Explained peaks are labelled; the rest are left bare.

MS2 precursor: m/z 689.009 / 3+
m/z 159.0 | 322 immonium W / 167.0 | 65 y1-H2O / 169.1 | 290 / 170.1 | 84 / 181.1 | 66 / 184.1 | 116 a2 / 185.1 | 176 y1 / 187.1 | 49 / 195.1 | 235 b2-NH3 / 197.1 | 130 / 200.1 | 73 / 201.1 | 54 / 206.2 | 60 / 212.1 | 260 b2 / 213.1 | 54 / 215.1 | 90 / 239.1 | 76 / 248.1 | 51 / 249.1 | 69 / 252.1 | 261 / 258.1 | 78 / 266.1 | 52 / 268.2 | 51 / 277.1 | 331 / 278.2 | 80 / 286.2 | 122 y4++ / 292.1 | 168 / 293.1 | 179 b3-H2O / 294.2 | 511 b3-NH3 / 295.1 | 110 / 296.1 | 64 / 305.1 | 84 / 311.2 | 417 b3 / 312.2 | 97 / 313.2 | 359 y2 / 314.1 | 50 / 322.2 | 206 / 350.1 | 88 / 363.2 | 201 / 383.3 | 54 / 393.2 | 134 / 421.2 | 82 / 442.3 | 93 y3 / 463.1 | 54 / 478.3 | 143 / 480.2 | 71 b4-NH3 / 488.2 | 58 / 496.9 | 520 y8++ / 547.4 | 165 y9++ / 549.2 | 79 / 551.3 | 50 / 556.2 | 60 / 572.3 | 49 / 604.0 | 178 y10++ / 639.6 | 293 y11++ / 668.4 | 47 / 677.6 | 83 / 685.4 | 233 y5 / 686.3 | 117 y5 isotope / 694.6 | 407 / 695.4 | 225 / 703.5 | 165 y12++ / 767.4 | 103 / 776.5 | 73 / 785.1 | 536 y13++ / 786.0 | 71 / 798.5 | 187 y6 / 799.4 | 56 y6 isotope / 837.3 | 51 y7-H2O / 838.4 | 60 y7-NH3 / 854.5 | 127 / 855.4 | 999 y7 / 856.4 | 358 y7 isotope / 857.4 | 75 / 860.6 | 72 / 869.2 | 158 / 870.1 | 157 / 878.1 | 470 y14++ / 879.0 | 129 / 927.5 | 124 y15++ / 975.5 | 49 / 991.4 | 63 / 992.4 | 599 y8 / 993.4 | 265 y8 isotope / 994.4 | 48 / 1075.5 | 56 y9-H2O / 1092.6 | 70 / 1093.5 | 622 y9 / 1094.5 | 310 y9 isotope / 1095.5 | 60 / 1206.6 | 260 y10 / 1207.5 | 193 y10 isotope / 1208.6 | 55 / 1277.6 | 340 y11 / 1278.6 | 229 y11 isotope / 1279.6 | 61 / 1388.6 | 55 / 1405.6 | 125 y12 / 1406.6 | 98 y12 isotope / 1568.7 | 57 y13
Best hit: NPVWYQALTHGLNEEQR[Label:13C(6)15N(4)], probability 0.99
Calculated monoisotopic mass: 2064.0053 Da; Share of listed intensity explained: 64%; Backbone bonds with an ion: 15 of 16; Protein match: Importin-7 (IPO7, O95373); Organism: Homo sapiens; Measured neutral mass: 2064.005 Da

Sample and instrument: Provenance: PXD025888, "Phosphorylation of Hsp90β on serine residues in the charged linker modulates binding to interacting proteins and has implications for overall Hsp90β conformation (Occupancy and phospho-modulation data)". The sample under study is from Homo sapiens. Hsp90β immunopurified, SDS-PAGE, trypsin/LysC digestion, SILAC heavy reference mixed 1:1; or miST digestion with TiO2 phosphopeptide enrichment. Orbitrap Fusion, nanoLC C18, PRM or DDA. The spectra were recorded on Orbitrap Fusion. Low-resolution MS/MS; allow 0.5 m/z on fragment masses.